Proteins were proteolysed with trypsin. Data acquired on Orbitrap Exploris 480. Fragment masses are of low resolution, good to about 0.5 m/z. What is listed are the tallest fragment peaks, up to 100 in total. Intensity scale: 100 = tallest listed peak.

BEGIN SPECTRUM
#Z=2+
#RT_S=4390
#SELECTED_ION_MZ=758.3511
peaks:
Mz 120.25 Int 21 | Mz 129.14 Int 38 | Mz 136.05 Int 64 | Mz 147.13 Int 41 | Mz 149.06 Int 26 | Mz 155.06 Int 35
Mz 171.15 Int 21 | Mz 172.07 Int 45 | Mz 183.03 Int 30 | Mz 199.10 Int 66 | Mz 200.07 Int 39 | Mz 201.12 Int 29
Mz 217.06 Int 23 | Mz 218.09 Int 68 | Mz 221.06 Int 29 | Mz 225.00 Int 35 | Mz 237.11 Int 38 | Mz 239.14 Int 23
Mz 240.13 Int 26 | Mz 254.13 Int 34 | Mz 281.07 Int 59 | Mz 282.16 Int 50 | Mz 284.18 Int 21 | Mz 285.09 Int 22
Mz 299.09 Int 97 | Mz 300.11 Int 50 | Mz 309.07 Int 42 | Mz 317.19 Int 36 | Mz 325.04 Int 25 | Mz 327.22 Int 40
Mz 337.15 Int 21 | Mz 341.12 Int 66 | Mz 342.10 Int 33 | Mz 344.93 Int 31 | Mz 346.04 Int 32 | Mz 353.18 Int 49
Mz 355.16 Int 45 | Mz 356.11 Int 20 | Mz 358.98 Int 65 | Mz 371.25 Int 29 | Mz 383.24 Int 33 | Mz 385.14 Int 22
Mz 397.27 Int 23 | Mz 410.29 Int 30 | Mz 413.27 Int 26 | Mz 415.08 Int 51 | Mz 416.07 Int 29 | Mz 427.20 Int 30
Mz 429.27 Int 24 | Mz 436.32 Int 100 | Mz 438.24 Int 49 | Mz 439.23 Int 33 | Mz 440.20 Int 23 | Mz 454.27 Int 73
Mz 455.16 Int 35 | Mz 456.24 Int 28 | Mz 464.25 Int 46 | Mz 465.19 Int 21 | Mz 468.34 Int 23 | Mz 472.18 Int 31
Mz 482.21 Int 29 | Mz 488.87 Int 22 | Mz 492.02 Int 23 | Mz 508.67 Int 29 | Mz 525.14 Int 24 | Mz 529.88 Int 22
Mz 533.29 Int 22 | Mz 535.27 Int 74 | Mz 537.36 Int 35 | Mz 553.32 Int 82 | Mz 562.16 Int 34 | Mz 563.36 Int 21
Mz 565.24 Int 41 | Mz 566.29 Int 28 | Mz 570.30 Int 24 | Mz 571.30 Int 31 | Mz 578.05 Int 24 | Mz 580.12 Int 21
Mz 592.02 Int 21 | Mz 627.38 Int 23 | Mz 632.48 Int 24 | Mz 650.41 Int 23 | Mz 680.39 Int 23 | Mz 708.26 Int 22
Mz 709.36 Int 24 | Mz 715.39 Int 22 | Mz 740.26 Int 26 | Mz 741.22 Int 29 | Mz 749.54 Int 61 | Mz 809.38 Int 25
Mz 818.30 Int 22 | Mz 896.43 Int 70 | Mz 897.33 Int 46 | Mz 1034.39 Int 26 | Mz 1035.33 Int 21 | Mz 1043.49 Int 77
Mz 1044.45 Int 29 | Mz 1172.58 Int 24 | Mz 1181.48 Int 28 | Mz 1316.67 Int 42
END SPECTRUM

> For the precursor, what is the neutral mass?
1514.688 Da, i.e. (m/z − 1.00728) × 2.

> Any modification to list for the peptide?
No modification to report.

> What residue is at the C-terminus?
K (lysine).

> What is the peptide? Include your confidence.
1. QAGSEFSEDTFVAK | 99%

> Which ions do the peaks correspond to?
y1-H2O: 129.14
y1: 147.13
a2: 172.07
b2-NH3: 183.03
y2: 218.09
b3-H2O: 239.14
b3-NH3: 240.13
y3: 317.19
y4: 464.25
y5: 565.24
y6: 680.39
parent-H2O++: 749.54
y7: 809.38
b8-H2O: 818.30
y8: 896.43
y8 13C: 897.33
b10-H2O: 1034.39
y9: 1043.49
y9 13C: 1044.45
y10: 1172.58
b11-H2O: 1181.48
y12: 1316.67

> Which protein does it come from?
PII-like protein (GLB1, Q6T2D2), residues 116 to 129.

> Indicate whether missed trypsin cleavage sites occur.
No missed cleavages.